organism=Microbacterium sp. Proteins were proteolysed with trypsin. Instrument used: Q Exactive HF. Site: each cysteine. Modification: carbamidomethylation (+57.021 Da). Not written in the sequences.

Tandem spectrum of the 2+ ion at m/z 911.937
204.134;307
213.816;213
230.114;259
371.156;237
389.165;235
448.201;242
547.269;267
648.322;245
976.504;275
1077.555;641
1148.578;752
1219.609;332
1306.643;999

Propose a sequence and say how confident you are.
ATDTQSAATSQLTVEDGK (prob. 99%)

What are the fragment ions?
1306.643	y13
1148.578	y11
1077.555	y10
1219.609	y12
204.134	y2
976.504	y9
547.269	y5
230.114	TQ internal
648.322	y6
448.201	y4
371.156	b4-18
389.165	b4

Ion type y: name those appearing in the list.
y2, y4, y5, y6, y9, y10, y11, y12 and y13.

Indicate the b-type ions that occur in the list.
b4.